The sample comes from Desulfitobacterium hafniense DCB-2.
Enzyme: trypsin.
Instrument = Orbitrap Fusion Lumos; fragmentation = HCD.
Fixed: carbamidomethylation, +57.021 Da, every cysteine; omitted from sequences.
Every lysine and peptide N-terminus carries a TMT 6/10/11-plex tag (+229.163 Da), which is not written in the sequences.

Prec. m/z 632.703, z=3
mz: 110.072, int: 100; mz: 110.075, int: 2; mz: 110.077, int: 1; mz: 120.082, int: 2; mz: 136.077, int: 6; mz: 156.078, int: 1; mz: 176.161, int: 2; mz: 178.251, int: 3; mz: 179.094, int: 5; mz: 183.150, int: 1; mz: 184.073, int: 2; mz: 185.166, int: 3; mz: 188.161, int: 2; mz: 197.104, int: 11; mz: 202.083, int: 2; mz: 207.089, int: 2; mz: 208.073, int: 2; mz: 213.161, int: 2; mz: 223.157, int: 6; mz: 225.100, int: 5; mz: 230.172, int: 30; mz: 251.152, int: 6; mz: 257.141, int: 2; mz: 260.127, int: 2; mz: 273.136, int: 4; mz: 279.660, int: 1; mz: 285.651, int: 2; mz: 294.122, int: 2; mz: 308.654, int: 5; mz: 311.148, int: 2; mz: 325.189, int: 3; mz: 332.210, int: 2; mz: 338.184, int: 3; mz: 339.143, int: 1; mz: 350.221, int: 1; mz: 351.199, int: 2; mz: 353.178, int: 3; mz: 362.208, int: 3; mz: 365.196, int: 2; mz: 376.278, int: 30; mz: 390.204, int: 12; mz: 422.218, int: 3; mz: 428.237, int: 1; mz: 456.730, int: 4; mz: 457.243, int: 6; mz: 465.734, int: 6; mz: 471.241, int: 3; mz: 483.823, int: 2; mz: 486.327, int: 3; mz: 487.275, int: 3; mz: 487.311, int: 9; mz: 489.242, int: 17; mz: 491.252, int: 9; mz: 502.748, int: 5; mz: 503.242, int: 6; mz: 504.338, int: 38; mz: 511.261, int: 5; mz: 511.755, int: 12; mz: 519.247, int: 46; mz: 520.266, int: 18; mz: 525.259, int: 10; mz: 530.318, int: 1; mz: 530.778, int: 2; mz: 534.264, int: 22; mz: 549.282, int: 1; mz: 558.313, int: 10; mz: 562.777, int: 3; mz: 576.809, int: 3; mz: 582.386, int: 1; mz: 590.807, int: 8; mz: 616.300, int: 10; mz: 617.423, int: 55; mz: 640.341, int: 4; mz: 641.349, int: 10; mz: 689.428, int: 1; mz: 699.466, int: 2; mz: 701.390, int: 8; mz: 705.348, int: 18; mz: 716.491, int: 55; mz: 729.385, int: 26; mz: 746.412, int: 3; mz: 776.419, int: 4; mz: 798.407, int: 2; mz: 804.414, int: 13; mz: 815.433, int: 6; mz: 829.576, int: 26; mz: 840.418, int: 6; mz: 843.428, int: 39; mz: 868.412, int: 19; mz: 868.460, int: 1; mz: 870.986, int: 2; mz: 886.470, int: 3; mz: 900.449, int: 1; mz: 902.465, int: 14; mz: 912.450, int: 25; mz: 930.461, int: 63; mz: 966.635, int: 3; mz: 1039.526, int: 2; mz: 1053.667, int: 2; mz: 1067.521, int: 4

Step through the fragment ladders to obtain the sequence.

The neutral mass is 1895.087 Da for the 3+ precursor at m/z 632.703.

y series from the C-terminal end, starting value H2O + H+ (19.018):
y1 376.278: +357.260 = K(+229.16)
y2 504.338: +128.060 = Q
y3 617.423: +113.085 = L/I
y4 716.491: +99.068 = V
y5 829.576: +113.085 = L/I
y6 966.635: +137.059 = H
y7 1053.667: +87.032 = S
What is left from the last y ion to MH+: 842.43 = residues not identified by this step

b ions, from the N-terminus, starting at a proton (1.007):
b1 390.204: +389.197 = C(+57.02) with the terminal +229.16
b2 519.247: +129.043 = E
b3 616.300: +97.053 = P
b4 729.385: +113.085 = L/I
b5 843.428: +114.043 = N
b6 930.461: +87.033 = S
b7 1067.521: +137.060 = H

This spectrum was matched to CEPLNSHLVLQK, which has a computed mass of 1895.070 Da. The mass differences alone cannot distinguish L from I.

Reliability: confident
Labelled peaks: 376.278 -> y1, 504.338 -> y2, 617.423 -> y3, 716.491 -> y4, 829.576 -> y5, 966.635 -> y6, 483.823 -> y6++, 1053.667 -> y7, 689.428 -> y10++, 390.204 -> b1, 519.247 -> b2, 616.300 -> b3, 729.385 -> b4, 843.428 -> b5, 930.461 -> b6, 1067.521 -> b7, 534.264 -> b7++, 590.807 -> b8++, 640.341 -> b9++, 486.327 -> y2-H2O, 487.311 -> y2-NH3, 699.466 -> y4-NH3, 912.450 -> b6-H2O, 525.259 -> b7-H2O++, 362.208 -> a1, 491.252 -> a2, 701.390 -> a4, 815.433 -> a5, 902.465 -> a6, 1039.526 -> a7, 184.073 -> internal NS-H2O, 185.166 -> internal LV-CO, 197.104 -> internal SH-CO, 202.083 -> internal NS, 207.089 -> internal SH-H2O, 213.161 -> internal LV, 223.157 -> internal HL-CO, 225.100 -> internal SH, 251.152 -> internal HL, 325.189 -> internal PLN, 338.184 -> internal SHL, 339.143 -> internal NSH, 350.221 -> internal HLV, 549.282 -> internal PLNSH, 110.072 -> H immonium, 230.172 -> tag ion